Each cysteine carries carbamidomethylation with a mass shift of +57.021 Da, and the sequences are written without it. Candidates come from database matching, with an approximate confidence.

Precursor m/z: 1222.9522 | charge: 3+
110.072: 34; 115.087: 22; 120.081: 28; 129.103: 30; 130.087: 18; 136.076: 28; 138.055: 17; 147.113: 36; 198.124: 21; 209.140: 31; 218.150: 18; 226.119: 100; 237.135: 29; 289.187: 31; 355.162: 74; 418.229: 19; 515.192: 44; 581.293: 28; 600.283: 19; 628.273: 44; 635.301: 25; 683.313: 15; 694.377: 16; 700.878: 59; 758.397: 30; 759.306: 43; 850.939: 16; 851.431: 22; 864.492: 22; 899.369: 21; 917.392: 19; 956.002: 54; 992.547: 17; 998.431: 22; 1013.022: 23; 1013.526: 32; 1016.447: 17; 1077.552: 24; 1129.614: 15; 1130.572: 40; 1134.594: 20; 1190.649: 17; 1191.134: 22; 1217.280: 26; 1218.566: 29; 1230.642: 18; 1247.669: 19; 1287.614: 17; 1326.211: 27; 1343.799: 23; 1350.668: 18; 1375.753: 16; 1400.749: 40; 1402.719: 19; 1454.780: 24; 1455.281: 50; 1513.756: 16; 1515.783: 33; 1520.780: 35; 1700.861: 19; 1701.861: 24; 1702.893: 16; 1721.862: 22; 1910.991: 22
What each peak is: 147.113 is y1 | 218.150 is y2 | 289.187 is y3 | 418.229 is y4 | 581.293 is y5 | 694.377 is y6 | 864.492 is y8 | 992.547 is y9 | 1129.614 is y10 | 1230.642 is y11 | 1400.749 is y13 | 700.878 is y13^2+ | 1515.783 is y14 | 758.397 is y14^2+ | 1700.861 is y16 | 850.939 is y16^2+ | 1910.991 is y18 | 956.002 is y18^2+ | 1013.022 is y19^2+ | 1077.552 is y20^2+ | 1190.649 is y22^2+ | 1326.211 is y25^2+ | 1375.753 is y26^2+ | 1454.780 is y28^2+ | 226.119 is b2 | 355.162 is b3 | 515.192 is b4 | 628.273 is b5 | 759.306 is b6 | 917.392 is b8 | 1016.447 is b9 | 1287.614 is b12 | 1513.756 is b14 | 129.103 is y1-H2O | 130.087 is y1-NH3 | 899.369 is b8-H2O | 998.431 is b9-H2O | 198.124 is a2 | 600.283 is a5 | 1217.280 is precursor-NH3^3+ | 110.072 is imm H | 136.076 is imm Y | 1013.526 is y19^2+ 13C | 1455.281 is y28^2+ 13C | 1701.861 is y16 13C
Proposed sequence: PQECLMGTVGTLLLENPLGQN[Deamidated]GLTHQGLLYEAAK
Chance of being right: 0.99
Other possibilities: none
Molecular formula: C160H260N42O52S2; Calculated mass: 3665.8433 Da; Intensity explained: 75%; Protein match: Isoleucine--tRNA ligase, cytoplasmic (IARS1, P41252); Location: 1183-1216; Taxon: Homo sapiens; Measured neutral mass: 3665.835 Da; Order not fixed by the main ion series: P1-Q2, G7-T8, G10-L12, P17-L18, G19-Q20, G22-L23, G27-L28

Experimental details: Species: Homo sapiens. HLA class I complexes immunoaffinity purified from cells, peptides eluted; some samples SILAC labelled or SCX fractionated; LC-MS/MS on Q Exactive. Sample details: material: cells; extract: HLA class I bound peptides (immunoprecipitation); fraction: SCX fraction 2. How were the ions fragmented? By HCD.